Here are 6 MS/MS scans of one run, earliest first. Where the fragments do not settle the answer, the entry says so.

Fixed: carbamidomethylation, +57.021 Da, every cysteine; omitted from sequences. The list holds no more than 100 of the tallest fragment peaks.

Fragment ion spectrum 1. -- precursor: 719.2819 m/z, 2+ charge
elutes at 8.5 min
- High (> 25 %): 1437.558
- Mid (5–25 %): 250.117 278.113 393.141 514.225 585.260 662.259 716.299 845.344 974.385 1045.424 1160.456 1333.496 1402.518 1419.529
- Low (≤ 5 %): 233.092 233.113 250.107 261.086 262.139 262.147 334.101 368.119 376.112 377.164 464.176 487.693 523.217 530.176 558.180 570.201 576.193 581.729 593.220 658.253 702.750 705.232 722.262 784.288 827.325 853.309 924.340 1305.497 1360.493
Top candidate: no reliable match
Measured neutral mass: 1436.549 Da

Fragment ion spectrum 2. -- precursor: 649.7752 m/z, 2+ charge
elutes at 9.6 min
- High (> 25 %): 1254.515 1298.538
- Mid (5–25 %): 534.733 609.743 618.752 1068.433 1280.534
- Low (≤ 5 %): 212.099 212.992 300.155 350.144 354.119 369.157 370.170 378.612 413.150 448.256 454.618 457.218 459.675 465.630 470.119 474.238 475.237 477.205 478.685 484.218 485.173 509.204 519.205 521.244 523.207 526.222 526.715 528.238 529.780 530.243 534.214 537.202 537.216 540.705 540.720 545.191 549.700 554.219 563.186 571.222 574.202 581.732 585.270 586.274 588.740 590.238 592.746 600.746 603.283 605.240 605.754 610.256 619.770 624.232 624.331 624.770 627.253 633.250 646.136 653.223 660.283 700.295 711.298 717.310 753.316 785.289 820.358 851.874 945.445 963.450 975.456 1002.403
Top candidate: no reliable match
Measured neutral mass: 1297.536 Da

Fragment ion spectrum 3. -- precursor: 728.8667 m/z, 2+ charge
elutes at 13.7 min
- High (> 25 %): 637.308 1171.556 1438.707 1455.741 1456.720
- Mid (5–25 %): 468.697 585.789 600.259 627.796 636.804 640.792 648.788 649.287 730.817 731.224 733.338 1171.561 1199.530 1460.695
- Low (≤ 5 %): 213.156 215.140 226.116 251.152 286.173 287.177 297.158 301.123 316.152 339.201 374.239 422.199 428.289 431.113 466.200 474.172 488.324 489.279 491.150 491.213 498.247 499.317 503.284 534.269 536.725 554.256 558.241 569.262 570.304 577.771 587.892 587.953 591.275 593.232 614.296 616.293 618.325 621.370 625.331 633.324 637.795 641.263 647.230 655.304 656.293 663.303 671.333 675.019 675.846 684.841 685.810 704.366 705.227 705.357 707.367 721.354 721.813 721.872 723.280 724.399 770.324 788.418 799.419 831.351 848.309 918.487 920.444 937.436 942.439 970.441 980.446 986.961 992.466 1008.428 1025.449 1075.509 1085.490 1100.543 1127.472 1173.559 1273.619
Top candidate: unknown
Measured neutral mass: 1455.719 Da

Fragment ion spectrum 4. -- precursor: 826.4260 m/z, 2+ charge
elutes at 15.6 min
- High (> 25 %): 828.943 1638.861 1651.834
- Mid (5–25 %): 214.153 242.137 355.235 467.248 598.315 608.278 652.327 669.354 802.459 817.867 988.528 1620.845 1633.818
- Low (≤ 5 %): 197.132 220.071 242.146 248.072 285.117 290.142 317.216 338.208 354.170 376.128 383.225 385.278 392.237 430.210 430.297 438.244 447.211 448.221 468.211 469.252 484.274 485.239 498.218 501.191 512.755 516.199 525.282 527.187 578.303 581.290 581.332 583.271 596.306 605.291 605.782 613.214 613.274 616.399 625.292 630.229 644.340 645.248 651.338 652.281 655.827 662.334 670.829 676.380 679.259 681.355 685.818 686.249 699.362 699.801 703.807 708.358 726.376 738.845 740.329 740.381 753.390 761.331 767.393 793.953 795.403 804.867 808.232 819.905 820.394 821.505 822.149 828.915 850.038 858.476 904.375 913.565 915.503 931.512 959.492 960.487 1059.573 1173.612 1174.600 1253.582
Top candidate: no confident match
Measured neutral mass: 1650.837 Da

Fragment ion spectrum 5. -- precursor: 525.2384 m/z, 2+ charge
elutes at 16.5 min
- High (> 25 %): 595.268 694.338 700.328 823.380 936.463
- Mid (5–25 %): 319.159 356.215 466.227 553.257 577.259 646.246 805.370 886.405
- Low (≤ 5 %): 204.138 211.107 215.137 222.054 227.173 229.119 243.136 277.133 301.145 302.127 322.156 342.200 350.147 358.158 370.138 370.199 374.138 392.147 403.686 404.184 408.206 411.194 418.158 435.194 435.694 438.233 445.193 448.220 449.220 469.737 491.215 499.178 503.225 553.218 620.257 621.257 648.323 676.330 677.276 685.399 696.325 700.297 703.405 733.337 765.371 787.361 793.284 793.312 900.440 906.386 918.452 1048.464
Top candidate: no reliable match
Measured neutral mass: 1048.462 Da

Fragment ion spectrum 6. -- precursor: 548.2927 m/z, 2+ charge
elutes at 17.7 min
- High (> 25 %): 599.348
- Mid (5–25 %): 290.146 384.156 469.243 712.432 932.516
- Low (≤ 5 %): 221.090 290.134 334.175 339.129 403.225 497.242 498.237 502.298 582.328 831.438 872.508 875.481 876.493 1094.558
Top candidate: no peptide assigned
Measured neutral mass: 1094.571 Da

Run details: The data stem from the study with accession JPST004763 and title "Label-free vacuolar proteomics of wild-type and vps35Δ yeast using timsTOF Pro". Sample: Saccharomyces cerevisiae. Sample details: strain: BY4741; material: isolated vacuoles; genotype: vps35 deletion; time: stationary phase. Digestion of the proteins employed trypsin. Acquisition instrument: timsTOF Pro.